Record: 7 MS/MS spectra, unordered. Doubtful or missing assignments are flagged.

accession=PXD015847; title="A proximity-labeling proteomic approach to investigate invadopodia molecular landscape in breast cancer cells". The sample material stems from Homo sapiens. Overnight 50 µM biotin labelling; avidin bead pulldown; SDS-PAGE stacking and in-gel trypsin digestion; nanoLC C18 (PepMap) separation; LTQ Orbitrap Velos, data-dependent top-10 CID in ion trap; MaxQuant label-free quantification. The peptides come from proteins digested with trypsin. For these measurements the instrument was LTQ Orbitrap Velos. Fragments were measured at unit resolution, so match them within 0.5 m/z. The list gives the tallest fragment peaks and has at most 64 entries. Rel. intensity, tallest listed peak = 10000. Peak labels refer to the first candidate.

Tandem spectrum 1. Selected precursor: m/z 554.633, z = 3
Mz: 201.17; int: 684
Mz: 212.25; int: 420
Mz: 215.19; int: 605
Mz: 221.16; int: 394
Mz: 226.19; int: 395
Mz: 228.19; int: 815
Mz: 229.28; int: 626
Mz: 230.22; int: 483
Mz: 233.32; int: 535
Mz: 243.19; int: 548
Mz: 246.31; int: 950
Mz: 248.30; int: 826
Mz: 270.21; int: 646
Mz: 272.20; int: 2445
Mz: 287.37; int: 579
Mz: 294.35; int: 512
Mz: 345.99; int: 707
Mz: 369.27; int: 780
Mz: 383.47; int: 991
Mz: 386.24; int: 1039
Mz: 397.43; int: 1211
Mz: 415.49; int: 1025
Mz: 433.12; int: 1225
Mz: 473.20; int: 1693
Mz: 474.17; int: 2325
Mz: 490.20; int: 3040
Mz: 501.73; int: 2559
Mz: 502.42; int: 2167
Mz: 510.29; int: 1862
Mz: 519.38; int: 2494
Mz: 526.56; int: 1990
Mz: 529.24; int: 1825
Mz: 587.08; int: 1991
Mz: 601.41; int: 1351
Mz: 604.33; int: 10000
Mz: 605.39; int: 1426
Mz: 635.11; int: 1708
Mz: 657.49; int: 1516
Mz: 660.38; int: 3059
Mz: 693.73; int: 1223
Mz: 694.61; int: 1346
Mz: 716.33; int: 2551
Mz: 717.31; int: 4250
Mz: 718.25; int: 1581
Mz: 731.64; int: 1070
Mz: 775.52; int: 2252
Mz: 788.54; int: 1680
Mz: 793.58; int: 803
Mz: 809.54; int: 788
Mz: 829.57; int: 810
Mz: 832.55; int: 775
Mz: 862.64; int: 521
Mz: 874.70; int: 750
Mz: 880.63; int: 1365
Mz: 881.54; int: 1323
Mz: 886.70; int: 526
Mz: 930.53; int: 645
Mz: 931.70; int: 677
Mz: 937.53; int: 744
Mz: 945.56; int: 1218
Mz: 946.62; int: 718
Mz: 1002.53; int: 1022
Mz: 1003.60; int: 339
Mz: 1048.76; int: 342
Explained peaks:
- 248.30: y2 +TK
- 433.12: y4 +GQ
- 660.38: y7 +IGG
- 832.55: y8 +D(cam)
- 717.31: y13++
- 1002.53: b8
- 501.73: b8++
- 529.24: y6-H2O
- 473.20: b4-NH3 or y5-NH3
- 490.20: y5 or b4
- 587.08: y11++ or b10++
- 1003.60: b8 M+1
Best hit: TKPYIQVD(cam)IGGGQTK
Estimated probability: 55%
Lower-ranked matches: (cam)-TKPYIQVDIGGGQTK 10%
Neutral mass: 1660.877 Da

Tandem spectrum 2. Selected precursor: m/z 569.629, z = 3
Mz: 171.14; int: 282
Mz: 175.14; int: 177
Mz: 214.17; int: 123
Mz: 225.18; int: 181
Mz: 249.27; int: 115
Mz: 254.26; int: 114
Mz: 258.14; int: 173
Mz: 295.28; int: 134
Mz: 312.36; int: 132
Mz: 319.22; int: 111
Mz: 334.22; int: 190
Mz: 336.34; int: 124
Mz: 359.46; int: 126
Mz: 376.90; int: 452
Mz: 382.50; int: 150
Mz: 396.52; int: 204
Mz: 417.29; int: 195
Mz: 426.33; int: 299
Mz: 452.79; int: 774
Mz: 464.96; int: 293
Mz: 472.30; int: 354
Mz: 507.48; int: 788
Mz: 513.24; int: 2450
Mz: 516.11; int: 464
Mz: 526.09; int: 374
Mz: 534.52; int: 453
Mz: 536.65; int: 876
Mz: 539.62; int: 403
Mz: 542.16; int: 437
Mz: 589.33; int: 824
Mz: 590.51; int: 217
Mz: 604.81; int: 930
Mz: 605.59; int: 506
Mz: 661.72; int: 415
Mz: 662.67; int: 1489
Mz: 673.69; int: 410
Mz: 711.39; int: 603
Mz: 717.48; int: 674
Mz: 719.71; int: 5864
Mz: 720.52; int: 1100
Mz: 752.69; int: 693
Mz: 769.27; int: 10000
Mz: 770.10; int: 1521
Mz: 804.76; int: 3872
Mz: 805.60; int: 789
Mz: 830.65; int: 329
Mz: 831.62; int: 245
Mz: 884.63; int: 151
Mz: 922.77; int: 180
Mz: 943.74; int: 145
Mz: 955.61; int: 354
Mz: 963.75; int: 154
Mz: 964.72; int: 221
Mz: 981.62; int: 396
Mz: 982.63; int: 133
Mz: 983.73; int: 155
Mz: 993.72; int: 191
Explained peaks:
- 426.33: y3 +NHR
- 589.33: y4 +Y
- 717.48: y5 +Q
- 472.30: y7++ +LL
- 604.81: y9++ +AH(cam)
- 662.67: y10++ +D
- 719.71: y11++ +N
- 769.27: y12++ +V
- 513.24: y12+++
- 804.76: y13++ +A
- 536.65: y13+++
- 171.14: b2 +VA
- 590.51: y4 M+1
Best hit: VAVNDAH(cam)LLQYNHR
Estimated probability: 65%
Lower-ranked matches: VAVND(cam)AHLLQYNHR 5%
Neutral mass: 1705.865 Da

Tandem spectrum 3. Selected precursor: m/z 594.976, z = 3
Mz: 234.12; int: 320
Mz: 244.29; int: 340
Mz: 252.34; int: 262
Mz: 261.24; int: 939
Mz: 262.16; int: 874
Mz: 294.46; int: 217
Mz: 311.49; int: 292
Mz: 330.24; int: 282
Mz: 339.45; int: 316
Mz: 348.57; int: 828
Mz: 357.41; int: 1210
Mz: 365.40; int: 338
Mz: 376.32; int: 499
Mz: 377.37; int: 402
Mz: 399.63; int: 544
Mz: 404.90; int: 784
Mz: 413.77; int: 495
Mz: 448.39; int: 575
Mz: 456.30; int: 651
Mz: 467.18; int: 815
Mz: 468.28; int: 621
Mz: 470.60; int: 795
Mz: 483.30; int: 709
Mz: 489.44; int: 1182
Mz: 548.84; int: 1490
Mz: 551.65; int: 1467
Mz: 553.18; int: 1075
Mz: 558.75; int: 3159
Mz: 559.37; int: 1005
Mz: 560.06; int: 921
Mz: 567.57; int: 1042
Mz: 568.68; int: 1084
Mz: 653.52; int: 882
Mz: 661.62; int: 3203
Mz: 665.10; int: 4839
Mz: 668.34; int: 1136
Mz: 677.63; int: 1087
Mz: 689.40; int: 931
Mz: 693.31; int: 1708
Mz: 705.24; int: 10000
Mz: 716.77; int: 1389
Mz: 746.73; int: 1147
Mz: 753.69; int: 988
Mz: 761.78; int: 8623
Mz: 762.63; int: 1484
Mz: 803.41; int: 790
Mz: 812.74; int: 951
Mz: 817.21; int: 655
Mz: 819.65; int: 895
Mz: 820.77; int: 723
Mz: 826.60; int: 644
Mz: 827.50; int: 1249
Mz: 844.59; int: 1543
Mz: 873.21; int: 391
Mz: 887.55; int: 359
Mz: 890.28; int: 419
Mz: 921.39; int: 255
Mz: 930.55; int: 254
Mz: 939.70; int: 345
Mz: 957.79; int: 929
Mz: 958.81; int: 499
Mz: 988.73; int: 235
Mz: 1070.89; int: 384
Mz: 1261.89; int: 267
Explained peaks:
- 261.24: y3 +GGK
- 376.32: y4 +N(deam)
- 489.44: y5 +I
- 844.59: y8 +QQV
- 957.79: y9 +I
- 1070.89: y10 +L
- 661.62: y13++ +GGH
- 705.24: y14++ +S
- 761.78: y15++ +L
- 826.60: b8
- 939.70: b9 +I
- 827.50: y8-NH3
- 404.90: b8-H2O++
- 234.12: a2
- 357.41: b7++ or b3-H2O
- 958.81: y9 M+1
Best hit: C(cam)TLSGGHLIQQVIN(deam)GGK
Estimated probability: 99%
Lower-ranked matches: n/a
Organism: Homo sapiens | Neutral mass: 1781.906 Da

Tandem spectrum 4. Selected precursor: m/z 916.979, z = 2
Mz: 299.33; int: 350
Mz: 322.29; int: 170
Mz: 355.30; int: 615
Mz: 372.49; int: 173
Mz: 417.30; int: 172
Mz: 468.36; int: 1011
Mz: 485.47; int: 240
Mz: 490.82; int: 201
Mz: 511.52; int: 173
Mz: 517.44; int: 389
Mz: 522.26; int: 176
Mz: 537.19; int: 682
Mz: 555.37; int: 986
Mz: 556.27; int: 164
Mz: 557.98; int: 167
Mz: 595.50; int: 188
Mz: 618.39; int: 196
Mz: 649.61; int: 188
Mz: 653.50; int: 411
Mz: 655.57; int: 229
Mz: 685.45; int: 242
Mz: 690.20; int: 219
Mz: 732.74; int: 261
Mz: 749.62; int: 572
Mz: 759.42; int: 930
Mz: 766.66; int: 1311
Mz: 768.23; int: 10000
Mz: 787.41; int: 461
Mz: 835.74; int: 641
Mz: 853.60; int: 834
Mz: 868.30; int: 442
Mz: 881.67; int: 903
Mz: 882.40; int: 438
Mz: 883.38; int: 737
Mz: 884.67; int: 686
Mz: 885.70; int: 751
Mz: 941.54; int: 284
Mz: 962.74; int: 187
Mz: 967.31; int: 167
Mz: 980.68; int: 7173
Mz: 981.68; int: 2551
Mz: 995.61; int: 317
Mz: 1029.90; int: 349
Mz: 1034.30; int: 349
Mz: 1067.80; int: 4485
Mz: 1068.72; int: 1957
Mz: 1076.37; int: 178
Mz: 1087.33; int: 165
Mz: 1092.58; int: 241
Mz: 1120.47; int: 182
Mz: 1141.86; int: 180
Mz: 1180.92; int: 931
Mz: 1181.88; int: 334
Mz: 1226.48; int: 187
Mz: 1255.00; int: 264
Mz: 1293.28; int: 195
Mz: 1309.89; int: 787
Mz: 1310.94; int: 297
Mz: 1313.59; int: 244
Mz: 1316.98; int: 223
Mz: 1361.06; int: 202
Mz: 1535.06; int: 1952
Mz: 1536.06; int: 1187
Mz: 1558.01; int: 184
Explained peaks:
- 517.44: y4
- 980.68: y9
- 1067.80: y10 +S
- 1180.92: y11 +I
- 1309.89: y12 +E
- 655.57: y12++
- 1535.06: y14 +PQ
- 768.23: y14++
- 299.33: b2 +(cam)-LQ
- 653.50: b5 +PQE
- 766.66: b6 +I
- 853.60: b7 +S
- 1316.98: b12
- 749.62: b6-NH3
- 835.74: b7-H2O
- 1029.90: b9-H2O
- 981.68: y9 M+1
- 1068.72: y10 M+1
- 1181.88: y11 M+1
- 1310.94: y12 M+1
- 1536.06: y14 M+1
Best hit: (cam)-LQPQEISPPPTANLDR
Estimated probability: 40%
Lower-ranked matches: n/a
Neutral mass: 1831.943 Da

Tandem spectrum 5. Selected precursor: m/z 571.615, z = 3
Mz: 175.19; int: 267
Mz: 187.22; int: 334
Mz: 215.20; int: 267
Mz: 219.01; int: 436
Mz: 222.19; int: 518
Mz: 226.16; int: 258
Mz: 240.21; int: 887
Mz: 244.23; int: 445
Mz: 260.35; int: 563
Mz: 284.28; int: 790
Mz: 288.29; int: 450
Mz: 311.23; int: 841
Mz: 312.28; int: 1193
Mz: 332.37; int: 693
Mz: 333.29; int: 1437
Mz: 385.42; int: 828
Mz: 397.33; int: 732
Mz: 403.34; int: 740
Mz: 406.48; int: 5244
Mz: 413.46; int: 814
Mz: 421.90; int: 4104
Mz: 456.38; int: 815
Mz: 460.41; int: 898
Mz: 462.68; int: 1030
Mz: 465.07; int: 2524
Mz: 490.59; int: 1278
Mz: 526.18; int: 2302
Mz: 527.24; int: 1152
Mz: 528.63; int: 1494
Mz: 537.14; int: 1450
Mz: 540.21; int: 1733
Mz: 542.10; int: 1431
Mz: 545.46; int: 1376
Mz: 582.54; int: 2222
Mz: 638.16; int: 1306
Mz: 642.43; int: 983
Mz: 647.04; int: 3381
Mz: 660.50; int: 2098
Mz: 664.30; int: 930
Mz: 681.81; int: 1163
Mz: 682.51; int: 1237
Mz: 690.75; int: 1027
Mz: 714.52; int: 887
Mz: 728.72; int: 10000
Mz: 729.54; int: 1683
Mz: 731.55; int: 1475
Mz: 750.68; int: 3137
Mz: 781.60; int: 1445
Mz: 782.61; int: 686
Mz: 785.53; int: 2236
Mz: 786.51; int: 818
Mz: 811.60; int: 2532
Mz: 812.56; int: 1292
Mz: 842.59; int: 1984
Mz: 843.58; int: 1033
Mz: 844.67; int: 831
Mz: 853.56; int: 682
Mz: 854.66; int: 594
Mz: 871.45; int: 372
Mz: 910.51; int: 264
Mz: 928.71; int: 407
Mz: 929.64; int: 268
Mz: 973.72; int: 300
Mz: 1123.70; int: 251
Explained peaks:
- 333.29: y2 +WK
- 842.59: y6
- 421.90: y6++
- 490.59: y7++ +H
- 526.18: y8++ +A
- 582.54: y9++ +L
- 647.04: y10++ +E
- 728.72: y11++ +Y
- 332.37: b5++
- 871.45: b7 +AH
- 690.75: b11++
- 240.21: b2-H2O
- 403.34: b3-H2O
- 853.56: b7-H2O
- 681.81: b11-H2O++
- 843.58: y6 M+1
Best hit: EKYELAHPPE(cam)EWK
Estimated probability: 40%
Lower-ranked matches: EKYELAHPPEE(cam)WK 20%; EKYELAH(cam)PPEEWK 10%
Neutral mass: 1711.823 Da

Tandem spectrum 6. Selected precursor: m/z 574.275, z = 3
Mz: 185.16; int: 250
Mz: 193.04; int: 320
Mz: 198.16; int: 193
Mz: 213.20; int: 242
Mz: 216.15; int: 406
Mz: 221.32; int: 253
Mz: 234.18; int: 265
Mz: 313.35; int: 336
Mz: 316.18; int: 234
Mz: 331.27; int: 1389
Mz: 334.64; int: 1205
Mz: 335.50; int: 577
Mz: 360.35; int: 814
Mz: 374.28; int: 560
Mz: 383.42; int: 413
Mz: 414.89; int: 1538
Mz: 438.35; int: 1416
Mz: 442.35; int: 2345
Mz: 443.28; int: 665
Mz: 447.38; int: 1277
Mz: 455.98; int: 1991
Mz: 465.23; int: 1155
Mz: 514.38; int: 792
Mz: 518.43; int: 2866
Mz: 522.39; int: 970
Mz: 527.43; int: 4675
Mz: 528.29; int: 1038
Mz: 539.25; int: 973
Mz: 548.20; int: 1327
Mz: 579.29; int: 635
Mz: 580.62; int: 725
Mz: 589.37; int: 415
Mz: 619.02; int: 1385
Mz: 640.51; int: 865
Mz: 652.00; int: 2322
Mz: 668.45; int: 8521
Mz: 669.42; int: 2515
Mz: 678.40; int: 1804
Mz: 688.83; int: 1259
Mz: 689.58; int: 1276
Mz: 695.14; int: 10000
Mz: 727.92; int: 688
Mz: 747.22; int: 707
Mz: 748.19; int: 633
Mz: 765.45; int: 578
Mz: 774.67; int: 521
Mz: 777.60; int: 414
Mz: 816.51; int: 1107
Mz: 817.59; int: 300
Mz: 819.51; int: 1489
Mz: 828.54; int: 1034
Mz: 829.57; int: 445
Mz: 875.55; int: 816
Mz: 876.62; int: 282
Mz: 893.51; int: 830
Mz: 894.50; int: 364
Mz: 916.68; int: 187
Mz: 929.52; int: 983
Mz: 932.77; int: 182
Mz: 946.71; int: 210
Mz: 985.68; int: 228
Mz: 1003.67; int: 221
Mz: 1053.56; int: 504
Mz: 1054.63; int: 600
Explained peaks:
- 442.35: y4
- 668.45: y6 +PE
- 828.54: y7 +C(cam)
- 414.89: y7++
- 465.23: b4
- 579.29: b6 +GG
- 765.45: b8 +VS
- 383.42: b8++
- 893.51: b9 +Q
- 447.38: b9++
- 1053.56: b10 +C(cam)
- 527.43: b10++
- 640.51: b12++ +PE
- 688.83: b13++ +P
- 374.28: b8-H2O++
- 438.35: b9-H2O++
- 518.43: b10-H2O++
- 522.39: b5 or y9++
- 678.40: b7 or y13++
- 443.28: y4 M+1
- 669.42: y6 M+1
- 829.57: y7 M+1
- 894.50: b9 M+1
Best hit: (ac)-EHGVGGVSQC(cam)PEPGLR
Estimated probability: 70%
Lower-ranked matches: n/a
Neutral mass: 1719.803 Da

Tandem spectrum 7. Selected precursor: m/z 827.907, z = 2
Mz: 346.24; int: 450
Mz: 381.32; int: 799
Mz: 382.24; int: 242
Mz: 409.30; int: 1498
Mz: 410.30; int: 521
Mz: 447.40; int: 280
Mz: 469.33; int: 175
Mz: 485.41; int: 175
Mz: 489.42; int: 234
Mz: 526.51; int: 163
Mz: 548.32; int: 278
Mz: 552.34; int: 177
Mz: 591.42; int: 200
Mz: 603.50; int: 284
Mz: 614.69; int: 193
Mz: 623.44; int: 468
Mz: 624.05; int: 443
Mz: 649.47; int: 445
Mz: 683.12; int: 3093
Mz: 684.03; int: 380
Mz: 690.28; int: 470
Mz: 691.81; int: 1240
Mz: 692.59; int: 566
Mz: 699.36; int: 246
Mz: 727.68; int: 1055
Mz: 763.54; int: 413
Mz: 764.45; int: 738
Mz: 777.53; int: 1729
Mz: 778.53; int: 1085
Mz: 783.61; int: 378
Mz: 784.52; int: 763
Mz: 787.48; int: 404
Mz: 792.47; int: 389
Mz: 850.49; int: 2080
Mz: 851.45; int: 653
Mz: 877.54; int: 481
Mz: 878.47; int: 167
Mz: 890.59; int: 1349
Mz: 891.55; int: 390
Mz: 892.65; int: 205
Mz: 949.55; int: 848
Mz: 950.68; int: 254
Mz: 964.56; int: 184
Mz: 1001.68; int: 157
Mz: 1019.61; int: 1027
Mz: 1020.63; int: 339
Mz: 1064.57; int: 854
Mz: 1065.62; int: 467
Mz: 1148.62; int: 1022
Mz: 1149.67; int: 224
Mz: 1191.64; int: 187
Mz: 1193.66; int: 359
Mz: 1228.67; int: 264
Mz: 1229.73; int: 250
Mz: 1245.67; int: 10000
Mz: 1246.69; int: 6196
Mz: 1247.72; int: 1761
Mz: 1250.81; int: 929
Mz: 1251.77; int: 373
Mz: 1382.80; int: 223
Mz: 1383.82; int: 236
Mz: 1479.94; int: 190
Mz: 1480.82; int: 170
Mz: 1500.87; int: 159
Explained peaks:
- 489.42: y4
- 603.50: y5 +N
- 777.53: y7 +SS
- 890.59: y8 +I
- 1019.61: y9 +E
- 1148.62: y10 +E
- 1245.67: y11 +P
- 623.44: y11++
- 1382.80: y12 +H
- 691.81: y12++
- 727.68: y13++ +A
- 409.30: b4
- 764.45: b7 +PEE
- 877.54: b8 +I
- 964.56: b9 +S
- 1001.68: y9-H2O
- 1228.67: y11-NH3
- 683.12: y12-H2O++
- 381.32: a4
- 410.30: b4 M+1
- 778.53: y7 M+1
- 878.47: b8 M+1
- 891.55: y8 M+1
- 1020.63: y9 M+1
- 1149.67: y10 M+1
- 1229.73: y11-NH3 M+1
- 1246.69: y11 M+1
- 1383.82: y12 M+1
Best hit: SIAHPEEISSNSQVR with an M+1 precursor
Estimated probability: 60%
Lower-ranked matches: SIAHPEEISSN(deam)SQVR 10%
Neutral mass: 1653.799 Da (M+1 peak)